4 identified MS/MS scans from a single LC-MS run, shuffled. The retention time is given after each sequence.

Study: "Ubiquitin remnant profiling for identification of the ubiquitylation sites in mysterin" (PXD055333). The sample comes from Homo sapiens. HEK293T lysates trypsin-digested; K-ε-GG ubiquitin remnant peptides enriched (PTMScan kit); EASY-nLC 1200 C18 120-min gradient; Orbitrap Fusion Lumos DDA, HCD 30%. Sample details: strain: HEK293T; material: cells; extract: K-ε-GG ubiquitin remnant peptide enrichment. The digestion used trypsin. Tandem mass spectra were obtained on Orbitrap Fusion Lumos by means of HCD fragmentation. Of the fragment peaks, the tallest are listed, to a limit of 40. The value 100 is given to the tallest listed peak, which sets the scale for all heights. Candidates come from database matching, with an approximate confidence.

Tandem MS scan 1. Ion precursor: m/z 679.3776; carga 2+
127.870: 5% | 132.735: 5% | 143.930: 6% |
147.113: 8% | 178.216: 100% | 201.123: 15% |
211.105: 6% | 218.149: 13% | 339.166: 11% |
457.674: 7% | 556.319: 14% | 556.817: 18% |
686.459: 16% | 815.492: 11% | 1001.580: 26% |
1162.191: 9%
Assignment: EVQWEK[+114.0429]LIAK
Assignment confidence: 0.99
Assigned peaks: y1 147.113; a2 201.123; b2-H2O 211.105; y2 218.149; b3-H2O 339.166; y8-H2O++ 556.319; y8-NH3++ 556.817; y5 686.459; y6 815.492; y7 1001.580
Elution time: 66.5 minutes

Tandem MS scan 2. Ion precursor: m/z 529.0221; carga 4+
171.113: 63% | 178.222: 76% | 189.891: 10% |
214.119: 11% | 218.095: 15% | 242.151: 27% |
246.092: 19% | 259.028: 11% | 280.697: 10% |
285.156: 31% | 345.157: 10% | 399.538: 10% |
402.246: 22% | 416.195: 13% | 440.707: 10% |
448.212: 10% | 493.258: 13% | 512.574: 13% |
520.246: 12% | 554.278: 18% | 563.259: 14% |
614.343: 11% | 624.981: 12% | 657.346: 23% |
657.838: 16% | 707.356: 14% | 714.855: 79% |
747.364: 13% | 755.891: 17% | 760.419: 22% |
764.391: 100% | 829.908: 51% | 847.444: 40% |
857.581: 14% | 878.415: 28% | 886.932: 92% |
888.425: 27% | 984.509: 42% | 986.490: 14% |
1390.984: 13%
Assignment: GLAVNMVDSK[+114.0429]HSMNILNR
Assignment confidence: 0.99
Assigned peaks: b2 171.113; int VN 214.119; int NM-CO 218.095; b3 242.151; int NM 246.092; int AVN 285.156; y3 402.246; int AVNM 416.195; y10++ 657.346; y11++ 714.855; y6 760.419; y12++ 764.391; y13++ 829.908; y7 847.444; y14-NH3++ 878.415; y14++ 886.932; y8 984.509
Elution time: 66.0 minutes

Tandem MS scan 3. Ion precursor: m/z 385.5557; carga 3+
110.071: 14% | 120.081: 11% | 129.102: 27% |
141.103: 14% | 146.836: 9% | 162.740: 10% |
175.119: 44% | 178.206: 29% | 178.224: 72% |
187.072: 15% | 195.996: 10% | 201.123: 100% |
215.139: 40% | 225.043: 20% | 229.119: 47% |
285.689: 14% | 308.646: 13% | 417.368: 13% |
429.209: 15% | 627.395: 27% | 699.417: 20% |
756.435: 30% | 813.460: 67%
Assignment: VELGEK[+114.0429]PLR
Assignment confidence: 0.99
Assigned peaks: y1 175.119; int GE 187.072; a2 201.123; b2 229.119; int GEK[+114.0429] 429.209; y4 627.395; y5 756.435; y6 813.460
Elution time: 46.2 minutes

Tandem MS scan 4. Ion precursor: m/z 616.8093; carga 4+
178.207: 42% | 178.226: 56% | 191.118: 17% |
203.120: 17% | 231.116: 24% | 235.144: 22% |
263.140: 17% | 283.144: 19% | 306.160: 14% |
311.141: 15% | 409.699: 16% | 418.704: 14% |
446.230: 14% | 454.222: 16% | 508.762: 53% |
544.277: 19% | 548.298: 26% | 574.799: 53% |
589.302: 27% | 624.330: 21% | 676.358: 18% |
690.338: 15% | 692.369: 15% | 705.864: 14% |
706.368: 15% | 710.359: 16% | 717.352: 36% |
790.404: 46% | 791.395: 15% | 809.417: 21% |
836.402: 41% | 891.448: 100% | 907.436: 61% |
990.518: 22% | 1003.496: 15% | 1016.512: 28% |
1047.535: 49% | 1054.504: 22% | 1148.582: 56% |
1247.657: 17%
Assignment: GQQHASVGAAFYVTGVTNQK[+114.0429]MR
Assignment confidence: 0.99
Assigned peaks: int YV-CO 235.144; int YV 263.140; int FY-CO 283.144; y2 306.160; int FY 311.141; b9-H2O++ 409.699; b9++ 418.704; y6++ 446.230; b10++ 454.222; y3 548.298; y9++ 574.799; y10++ 624.330; y4 676.358; b7-H2O 690.338; y11++ 705.864; y11++ isotope 706.368; y5 790.404; b9 836.402; y6 891.448; b10 907.436; y7 990.518; y8 1047.535; b11 1054.504; y9 1148.582; y10 1247.657
Elution time: 60.0 minutes